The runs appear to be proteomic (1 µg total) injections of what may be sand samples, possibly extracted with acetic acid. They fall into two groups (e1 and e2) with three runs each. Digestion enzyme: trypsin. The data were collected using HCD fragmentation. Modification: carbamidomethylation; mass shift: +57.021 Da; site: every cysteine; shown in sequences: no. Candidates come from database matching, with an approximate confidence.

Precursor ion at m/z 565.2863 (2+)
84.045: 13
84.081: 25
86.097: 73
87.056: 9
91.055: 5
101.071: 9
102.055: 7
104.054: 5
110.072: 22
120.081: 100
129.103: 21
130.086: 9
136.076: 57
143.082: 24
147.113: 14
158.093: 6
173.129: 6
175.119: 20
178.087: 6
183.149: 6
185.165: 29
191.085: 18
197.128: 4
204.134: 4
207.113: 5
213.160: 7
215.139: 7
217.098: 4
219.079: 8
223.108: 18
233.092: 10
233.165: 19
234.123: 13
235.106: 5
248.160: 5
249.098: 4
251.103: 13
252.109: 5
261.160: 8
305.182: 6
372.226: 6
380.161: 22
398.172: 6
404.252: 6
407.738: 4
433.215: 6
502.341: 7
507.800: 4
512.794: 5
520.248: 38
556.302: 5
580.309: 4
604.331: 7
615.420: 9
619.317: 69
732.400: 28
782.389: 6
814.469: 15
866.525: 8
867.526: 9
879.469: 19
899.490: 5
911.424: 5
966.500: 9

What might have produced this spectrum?
YSFIVSNSGR
Conf.: 0.99
Not ruled out: none found

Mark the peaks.
175.12  y1
433.22  y4
520.25  y5
619.32  y6
732.40  y7
879.47  y8
966.50  y9
251.10  b2
398.17  b3
158.09  y1-NH3
233.09  b2-H2O
380.16  b3-H2O
223.11  a2
185.17  int IV-CO
207.11  int SF-CO
213.16  int IV
217.10  int SF-H2O
233.17  int FI-CO
235.11  int SF
261.16  int FI
86.10  immonium L/I
87.06  immonium N
120.08  immonium F
136.08  immonium Y

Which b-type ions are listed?
b2 and b3.

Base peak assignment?
Ion: immonium F. m/z: 120.081. Corresponds to the immonium ion of phenylalanine.